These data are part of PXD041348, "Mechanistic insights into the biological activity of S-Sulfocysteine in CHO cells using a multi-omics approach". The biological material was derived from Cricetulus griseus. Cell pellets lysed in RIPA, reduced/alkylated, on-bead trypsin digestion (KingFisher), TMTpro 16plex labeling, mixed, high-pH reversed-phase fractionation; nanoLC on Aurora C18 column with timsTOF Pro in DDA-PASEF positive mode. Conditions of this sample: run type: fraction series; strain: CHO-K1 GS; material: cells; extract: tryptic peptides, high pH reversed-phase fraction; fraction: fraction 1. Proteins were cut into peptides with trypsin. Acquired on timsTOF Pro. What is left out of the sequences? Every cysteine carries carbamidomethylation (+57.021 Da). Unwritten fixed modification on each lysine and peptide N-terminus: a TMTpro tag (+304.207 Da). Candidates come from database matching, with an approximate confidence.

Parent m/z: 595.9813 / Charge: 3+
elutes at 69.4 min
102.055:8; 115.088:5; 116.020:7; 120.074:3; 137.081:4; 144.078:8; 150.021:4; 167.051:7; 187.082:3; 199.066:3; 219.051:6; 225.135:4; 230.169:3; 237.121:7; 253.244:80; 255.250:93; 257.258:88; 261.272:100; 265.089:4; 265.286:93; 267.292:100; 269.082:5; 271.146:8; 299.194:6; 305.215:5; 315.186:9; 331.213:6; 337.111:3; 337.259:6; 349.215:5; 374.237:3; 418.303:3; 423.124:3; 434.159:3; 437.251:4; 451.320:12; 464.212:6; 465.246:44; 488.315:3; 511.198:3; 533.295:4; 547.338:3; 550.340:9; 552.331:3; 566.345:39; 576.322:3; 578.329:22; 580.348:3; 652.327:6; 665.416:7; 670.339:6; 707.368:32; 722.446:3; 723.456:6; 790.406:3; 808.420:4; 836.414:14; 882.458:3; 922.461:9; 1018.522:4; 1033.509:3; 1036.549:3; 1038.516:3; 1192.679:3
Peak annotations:
465.246 → b1
566.345 → y2
707.368 → b3
578.329 → b2
836.414 → b4
451.320 → y1
550.340 → a2
102.055 → E immonium
665.416 → y3
305.215 → cleaved tag
437.251 → a1
808.420 → a4
Top candidate: CIEENNGVDK, possible / CLEENNGVDK, unlikely
Precursor neutral mass: 1784.922 Da